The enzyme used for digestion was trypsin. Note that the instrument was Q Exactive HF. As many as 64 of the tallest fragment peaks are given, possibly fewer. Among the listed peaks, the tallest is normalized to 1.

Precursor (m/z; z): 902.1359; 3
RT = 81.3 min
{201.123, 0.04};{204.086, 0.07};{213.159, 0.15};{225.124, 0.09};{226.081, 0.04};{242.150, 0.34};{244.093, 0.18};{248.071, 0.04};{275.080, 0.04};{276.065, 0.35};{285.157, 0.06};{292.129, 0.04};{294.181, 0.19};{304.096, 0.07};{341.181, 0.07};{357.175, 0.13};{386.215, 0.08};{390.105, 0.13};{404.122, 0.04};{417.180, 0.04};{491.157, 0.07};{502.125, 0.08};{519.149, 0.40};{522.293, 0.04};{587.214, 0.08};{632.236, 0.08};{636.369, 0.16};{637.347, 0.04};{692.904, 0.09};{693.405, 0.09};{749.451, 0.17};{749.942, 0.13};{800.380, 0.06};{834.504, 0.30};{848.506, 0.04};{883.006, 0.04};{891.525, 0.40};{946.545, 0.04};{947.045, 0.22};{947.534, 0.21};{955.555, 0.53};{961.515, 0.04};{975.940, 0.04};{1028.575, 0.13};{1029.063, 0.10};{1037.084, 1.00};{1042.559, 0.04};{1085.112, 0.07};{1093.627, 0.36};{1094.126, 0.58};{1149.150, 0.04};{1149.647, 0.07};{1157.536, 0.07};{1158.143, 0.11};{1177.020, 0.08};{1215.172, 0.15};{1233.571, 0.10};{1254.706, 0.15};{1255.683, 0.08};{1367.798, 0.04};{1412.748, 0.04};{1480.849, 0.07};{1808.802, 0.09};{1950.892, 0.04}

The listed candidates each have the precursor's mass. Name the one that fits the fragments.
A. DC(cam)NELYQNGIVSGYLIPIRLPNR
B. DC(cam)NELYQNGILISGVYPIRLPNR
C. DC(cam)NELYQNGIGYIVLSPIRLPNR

The answer is B. b and y ions that find a matching peak: 13 for A, 15 for B and 13 for C.

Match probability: 0.99
Ion assignments: 201.123 internal IS | 226.081 internal NE-H2O | 244.093 internal NE | 248.071 a(2) | 275.080 internal C(cam)N | 276.065 b(2) | 285.157 internal NGI | 292.129 internal YQ | 357.175 internal NEL | 386.215 y(3) | 390.105 b(3) | 404.122 internal C(cam)NE | 491.157 a(4) | 502.125 b(4)-NH3 | 519.149 b(4) | 632.236 b(5) | 636.369 y(11)²⁺ | 692.904 y(12)²⁺ | 693.405 y(12)²⁺ iso1 | 749.451 y(13)²⁺ | 834.504 y(15)²⁺ | 848.506 y(7)-NH3 | 883.006 y(16)-NH3²⁺ | 891.525 y(16)²⁺ | 946.545 y(17)-H2O²⁺ | 947.045 y(17)-NH3²⁺ | 955.555 y(17)²⁺ | 1028.575 y(18)-NH3²⁺ | 1037.084 y(18)²⁺ | 1085.112 y(19)-NH3²⁺ | 1093.627 y(19)²⁺ | 1094.126 y(19)²⁺ iso1 | 1149.150 y(20)-H2O²⁺ | 1149.647 y(20)-NH3²⁺ | 1158.143 y(20)²⁺ | 1215.172 y(21)²⁺ | 1254.706 y(11)-NH3 | 1367.798 y(12)-NH3 | 1480.849 y(13)-NH3
Probably co-isolated: IQIGMDVAASEFC(cam)KDELYDLDFK [z=3] - 242.150 b(2) | 294.181 y(2) | 522.293 y(4) | 800.380 y(6) | 1157.536 y(9) | 1808.802 y(14) | 1950.892 y(16)